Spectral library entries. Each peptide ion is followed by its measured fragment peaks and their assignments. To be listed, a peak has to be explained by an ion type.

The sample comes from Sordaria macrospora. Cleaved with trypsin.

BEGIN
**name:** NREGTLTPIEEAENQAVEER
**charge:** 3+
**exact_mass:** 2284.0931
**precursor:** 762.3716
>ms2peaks
175.119/12% [y1]
183.149/18% [internal-PI-CO]
201.087/3% [internal-EA]
211.144/11% [internal-PI]
241.082/2% [internal-EE-H2O]
243.109/2% [internal-NQ]
254.124/2% [b2-NH3]
259.093/5% [internal-EE]
271.151/2% [b2]
304.162/20% [y2]
312.120/3% [internal-EEA-H2O]
314.144/2% [internal-NQA]
330.130/4% [internal-EEA]
340.187/16% [internal-PIE]
377.695/4% [b7-H2O++]
386.701/3% [b7++]
415.192/3% [y3-H2O]
426.221/8% [b8-H2O++]
433.204/34% [y3]
435.228/6% [b8++]
469.228/13% [internal-PIEE]
491.766/3% [b9++]
532.273/23% [y4]
540.264/5% [internal-PIEEA]
556.289/4% [b10++]
558.261/5% [b5]
603.309/37% [y5]
611.806/2% [b11-H2O++]
620.810/5% [b11++]
656.333/4% [b12++]
669.305/4% [internal-PIEEAE]
671.348/19% [b6]
713.355/2% [y6-H2O]
714.345/5% [y6-NH3]
731.370/16% [y6]
744.401/13% [a7]
754.385/30% [b7-H2O]
757.355/3% [y13++]
772.394/100% [b7]
828.382/6% [y7-NH3]
841.900/3% [b15++]
845.411/41% [y7]
877.430/4% [b16++]
954.537/12% [a9]
956.445/6% [y8-H2O]
957.425/9% [y8-NH3]
974.453/49% [y8]
982.528/34% [b9]
1028.459/5% [y9-NH3]
1045.493/35% [y9]
1111.568/23% [b10]
1156.525/9% [y10-H2O]
1174.535/28% [y10]
1212.613/3% [a11]
1240.621/13% [b11]
1285.567/6% [y11-H2O]
1286.545/9% [y11-NH3]
1303.574/31% [y11]
1311.650/8% [b12]
1416.654/5% [y12]
1440.696/9% [b13]
1495.696/4% [y13-H2O]
1513.710/9% [y13]
1554.723/3% [b14]
END
Estimated probability: 95%

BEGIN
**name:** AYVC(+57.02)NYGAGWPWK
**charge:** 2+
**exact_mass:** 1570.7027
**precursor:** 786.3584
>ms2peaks
129.102/4% [y1-H2O]
130.087/3% [y1-NH3]
133.043/5% [immonium C(cam)]
136.076/32% [immonium Y]
147.113/9% [y1]
159.092/5% [immonium W]
207.113/58% [a2]
232.111/2% [internal-VC(+57.02)-CO]
235.108/64% [b2]
235.143/4% [internal-YV-CO]
256.145/12% [internal-WP-CO]
260.106/10% [internal-VC(+57.02)]
263.141/1% [internal-YV]
275.081/8% [internal-C(+57.02)N]
278.114/1% [internal-NY]
284.139/27% [internal-WP]
315.180/1% [y2-H2O]
316.163/2% [b3-H2O]
333.192/14% [y2]
334.176/9% [b3]
374.150/3% [internal-VC(+57.02)N]
412.234/5% [y3-H2O]
423.167/1% [internal-YVC(+57.02)]
430.245/100% [y3]
438.145/7% [internal-C(+57.02)NY]
494.204/1% [b4]
591.221/4% [b5-NH3]
616.326/10% [y4]
619.778/2% [y10++]
673.344/15% [y5]
744.385/9% [y6]
754.288/1% [b6-NH3]
771.318/2% [b6]
801.404/44% [y7]
964.472/22% [y8]
1061.476/4% [y9-NH3]
1078.507/30% [y9]
1221.508/7% [b11-H2O]
1238.542/39% [y10]
1337.605/14% [y11]
END
Estimated probability: 99%

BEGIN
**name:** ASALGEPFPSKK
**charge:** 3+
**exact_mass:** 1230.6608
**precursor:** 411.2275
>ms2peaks
86.096/56% [immonium L/I]
102.055/10% [immonium E]
120.081/36% [immonium F]
129.102/31% [y1-H2O]
130.087/6% [y1-NH3]
141.065/12% [b2-H2O]
143.118/3% [internal-LG-CO]
147.113/11% [y1]
157.134/39% [internal-AL-CO]
159.076/43% [b2]
167.081/5% [internal-PS-H2O]
171.113/13% [internal-LG]
185.092/3% [internal-PS]
185.128/18% [internal-AL]
187.071/14% [internal-GE]
212.103/24% [b3-H2O]
216.134/8% [internal-SK]
221.144/2% [y4-H2O++]
227.104/2% [internal-EP]
230.113/8% [b3]
230.149/6% [y4++]
242.150/13% [internal-ALG]
245.128/14% [internal-PF]
254.152/2% [internal-SAL-H2O]
257.197/2% [y2-H2O]
272.160/5% [internal-SAL]
275.207/7% [y2]
284.123/7% [internal-GEP]
295.175/1% [y5-NH3++]
300.155/8% [internal-LGE]
313.187/24% [internal-PSK]
315.203/2% [a4]
343.198/9% [b4]
352.209/21% [y6++]
362.239/8% [y3]
371.193/5% [internal-ALGE]
397.211/3% [internal-LGEP]
407.726/8% [y7-H2O++]
441.281/8% [y4-H2O]
459.292/97% [y4]
501.782/10% [y9++]
511.252/10% [b6-H2O]
529.260/7% [b6]
557.308/6% [internal-PFPSK]
580.828/2% [y11++]
606.358/12% [y5]
685.404/3% [y6-H2O]
703.414/100% [y6]
814.447/5% [y7-H2O]
832.459/3% [y7]
889.479/53% [y8]
1002.563/4% [y9]
END
Estimated probability: 99%

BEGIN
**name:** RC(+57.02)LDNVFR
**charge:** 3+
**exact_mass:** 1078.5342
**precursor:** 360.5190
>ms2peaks
86.097/89% [immonium L/I]
87.055/11% [immonium N]
88.040/19% [immonium D]
112.087/7% [immonium R-NH3]
120.081/20% [immonium F]
157.108/8% [y1-H2O]
158.092/4% [y1-NH3]
175.119/43% [y1]
230.076/4% [internal-DN]
289.143/8% [a2]
300.111/3% [b2-NH3]
305.160/13% [y2-NH3]
317.138/77% [b2]
322.187/100% [y2]
402.227/14% [a3]
421.256/20% [y3]
430.224/26% [b3]
518.270/16% [y4-NH3]
535.295/18% [y4]
545.249/53% [b4]
633.295/15% [y5-NH3]
641.280/7% [b5-H2O]
642.268/5% [b5-NH3]
659.292/46% [b5]
END
Estimated probability: 99%

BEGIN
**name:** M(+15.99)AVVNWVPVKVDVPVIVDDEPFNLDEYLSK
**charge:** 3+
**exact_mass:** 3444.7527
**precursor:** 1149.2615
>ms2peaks
254.148/5% [b3-CH4SO]
290.153/4% [a3]
310.211/11% [internal-PVI]
318.148/41% [b3]
325.223/4% [internal-PVK]
347.228/5% [y3]
353.218/3% [b4-CH4SO]
359.171/2% [internal-PFN]
400.197/3% [internal-VNW]
409.281/2% [internal-VPVI]
417.213/12% [b4]
442.265/6% [internal-VKVD]
510.294/8% [y4]
531.260/4% [b5]
539.320/7% [internal-PVKVD]
638.385/64% [internal-PVKVDV]
700.316/7% [b6-NH3]
717.334/23% [b6]
754.365/9% [y6]
799.381/14% [b7-NH3]
816.405/16% [b7]
867.436/5% [y7]
981.488/8% [y8]
1225.606/100% [y10]
1354.649/15% [y11]
1356.686/7% [y24-NH3++]
1469.662/18% [y12]
1584.719/21% [y13]
1683.757/14% [y14]
1796.833/8% [y15]
END
Estimated probability: 99%